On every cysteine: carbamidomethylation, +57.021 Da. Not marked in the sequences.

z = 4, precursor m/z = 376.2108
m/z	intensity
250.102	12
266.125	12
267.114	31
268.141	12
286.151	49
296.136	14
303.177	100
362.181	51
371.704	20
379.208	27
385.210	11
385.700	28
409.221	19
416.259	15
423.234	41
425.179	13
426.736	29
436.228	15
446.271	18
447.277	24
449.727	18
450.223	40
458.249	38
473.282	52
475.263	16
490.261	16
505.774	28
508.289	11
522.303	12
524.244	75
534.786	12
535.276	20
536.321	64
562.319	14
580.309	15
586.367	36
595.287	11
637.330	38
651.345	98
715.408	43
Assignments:
  303.177 y2+ +QR
  416.259 y3+ +L
  473.282 y4+ +G
  586.367 y5+ +I
  715.408 y6+ +E
  426.736 y7++ +H
  505.774 y9++ +GT
  562.319 y10++ +I
  266.125 b2+ +QH
  379.208 b3+ +L
  286.151 y2-NH3+
  362.181 b3-NH3+
  475.263 b4-NH3+
  385.210 b7-H2O++
  385.700 b7-NH3++
  449.727 b8-H2O++
  450.223 b8-NH3++
  534.786 b10-H2O++
  535.276 b10-NH3++
  371.704 p-H2O++++
  296.136 int GTH
  409.221 int IGTH
  425.179 int GTHE
Candidates:
#1 QHLIGTHEIGLQR (firm)
PTMs: none | Formula: C65H108N22O19 | Theoretical neutral mass: 1500.8161 Da | Precursor error: -1.3 ppm | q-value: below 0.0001 | Precursor neutral mass: 1500.814 Da

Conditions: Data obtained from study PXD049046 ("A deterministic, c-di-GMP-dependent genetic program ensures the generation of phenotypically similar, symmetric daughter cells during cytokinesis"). Taxon: Myxococcus xanthus. The study asks how the diguanylate cyclase DmxA is recruited to the cell division site in Myxococcus xanthus and how its cytokinesis-timed c-di-GMP burst yields phenotypically similar daughter cells. Proximity labelling with miniTurbo-tagged baits (DmxA, FtsK) versus an sfGFP-miniTurbo control was used in cephalexin-treated cells to find divisome partners. Conditions of this sample: material: cells; treatment: biotin 100 µM and cephalexin 35 µg/ml; time: 4 h; medium: 1% CTT liquid medium; extract: streptavidin enrichment of biotinylated proteins, on-bead tryptic digest. Proteins were proteolysed with trypsin. Tandem mass spectra were obtained on Orbitrap Exploris 480 by means of HCD fragmentation.